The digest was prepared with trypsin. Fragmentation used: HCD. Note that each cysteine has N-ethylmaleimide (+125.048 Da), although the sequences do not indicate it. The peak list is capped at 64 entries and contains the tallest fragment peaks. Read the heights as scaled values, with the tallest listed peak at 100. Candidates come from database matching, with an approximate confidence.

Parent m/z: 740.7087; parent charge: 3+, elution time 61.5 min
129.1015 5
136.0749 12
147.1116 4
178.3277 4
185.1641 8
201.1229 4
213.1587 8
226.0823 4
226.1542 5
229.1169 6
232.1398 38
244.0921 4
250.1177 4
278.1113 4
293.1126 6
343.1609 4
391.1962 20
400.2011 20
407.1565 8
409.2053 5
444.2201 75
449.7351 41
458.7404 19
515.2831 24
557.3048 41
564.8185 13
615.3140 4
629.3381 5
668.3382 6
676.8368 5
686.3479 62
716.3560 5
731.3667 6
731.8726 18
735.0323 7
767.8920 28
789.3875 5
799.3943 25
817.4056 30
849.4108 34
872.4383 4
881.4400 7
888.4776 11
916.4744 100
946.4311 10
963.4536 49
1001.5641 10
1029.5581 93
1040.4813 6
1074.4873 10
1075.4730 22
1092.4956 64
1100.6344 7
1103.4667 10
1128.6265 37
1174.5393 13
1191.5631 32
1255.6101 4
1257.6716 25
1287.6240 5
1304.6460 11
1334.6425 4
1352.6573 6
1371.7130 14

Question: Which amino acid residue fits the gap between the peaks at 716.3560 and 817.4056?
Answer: The residue matching the gap of 101.0496 is threonine (T), residue mass 101.0477.

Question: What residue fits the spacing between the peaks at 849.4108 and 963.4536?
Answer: With a residue mass of 114.0429, asparagine (N) matches the gap of 114.0428.

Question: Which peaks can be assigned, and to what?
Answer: 136.07 is immonium Y | 185.16 is internal-VL-CO | 201.12 is internal-LS | 213.16 is internal-VL | 226.08 is internal-EN-H2O | 229.12 is internal-VE | 232.14 is y2 | 244.09 is internal-EN | 250.12 is internal-NY-CO | 278.11 is internal-NY | 293.11 is internal-YE | 343.16 is internal-VEN | 400.20 is b7-H2O^2 | 407.16 is internal-ENY | 409.21 is b7^2 | 444.22 is y4 | 449.74 is b8-H2O^2 | 458.74 is b8^2 | 515.28 is b9^2 | 557.30 is y5 | 564.82 is b10^2 | 615.31 is b5 | 629.34 is b11^2 | 668.34 is y6-H2O | 686.35 is y6 | 716.36 is b6 | 735.03 is p-NH3^3 | 767.89 is b13^2 | 799.39 is b7-H2O | 817.41 is b7 | 849.41 is y7 | 888.48 is a8 | 916.47 is b8 | 946.43 is y8-NH3 | 963.45 is y8 | 1001.56 is a9 | 1029.56 is b9 | 1074.49 is y9-H2O | 1075.47 is y9-NH3 | 1092.50 is y9 | 1100.63 is a10 | 1128.63 is b10 | 1174.54 is y10-NH3 | 1191.56 is y10 | 1257.67 is b11 | 1287.62 is y11-NH3 | 1304.65 is y11 | 1371.71 is b12

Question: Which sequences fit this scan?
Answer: {"RLSEETTVLVENYELPDGR": "confident"}

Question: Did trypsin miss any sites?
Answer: No cut occurred after R1, so the count is 1.